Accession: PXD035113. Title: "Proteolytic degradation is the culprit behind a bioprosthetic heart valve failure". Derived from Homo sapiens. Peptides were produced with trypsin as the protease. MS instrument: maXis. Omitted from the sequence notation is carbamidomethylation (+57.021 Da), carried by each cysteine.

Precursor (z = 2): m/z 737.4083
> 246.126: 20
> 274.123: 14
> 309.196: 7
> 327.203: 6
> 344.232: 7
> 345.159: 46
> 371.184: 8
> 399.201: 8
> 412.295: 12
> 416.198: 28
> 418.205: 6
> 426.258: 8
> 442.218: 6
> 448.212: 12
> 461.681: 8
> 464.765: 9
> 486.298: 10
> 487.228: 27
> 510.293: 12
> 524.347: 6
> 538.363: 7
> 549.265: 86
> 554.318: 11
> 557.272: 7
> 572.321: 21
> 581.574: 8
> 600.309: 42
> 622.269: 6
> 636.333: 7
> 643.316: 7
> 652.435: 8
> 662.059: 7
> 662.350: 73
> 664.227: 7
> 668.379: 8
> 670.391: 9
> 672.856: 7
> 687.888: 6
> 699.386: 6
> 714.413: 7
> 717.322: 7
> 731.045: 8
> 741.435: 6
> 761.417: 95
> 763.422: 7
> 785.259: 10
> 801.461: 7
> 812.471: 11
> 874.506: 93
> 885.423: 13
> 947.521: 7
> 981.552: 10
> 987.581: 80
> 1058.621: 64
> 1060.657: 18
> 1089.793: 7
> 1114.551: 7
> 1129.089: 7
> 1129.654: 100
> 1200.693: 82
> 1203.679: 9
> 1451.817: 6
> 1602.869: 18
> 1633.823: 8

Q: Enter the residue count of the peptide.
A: Its length is 14 residues.

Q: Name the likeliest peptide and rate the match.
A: CLAAALIVLTESGR [very strong, 99%]

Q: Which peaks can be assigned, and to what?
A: 246.126 -> a2 | 274.123 -> b2 | 327.203 -> int(LAAA) | 345.159 -> b3 | 416.198 -> b4 | 448.212 -> y4 | 487.228 -> b5 | 549.265 -> y5 | 572.321 -> a6 | 600.309 -> b6 | 662.350 -> y6 | 761.417 -> y7 | 812.471 -> b8 | 874.506 -> y8 | 987.581 -> y9 | 1058.621 -> y10 | 1129.654 -> y11 | 1200.693 -> y12

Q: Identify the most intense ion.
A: The m/z 1129.654 peak is y11, meaning the last 11 residues (AALIVLTESGR), charge 1+.

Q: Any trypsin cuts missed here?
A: No site was missed.

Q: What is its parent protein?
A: Isoform M1 of Pyruvate kinase PKM (PKM, P14618-2), residues 423 to 436.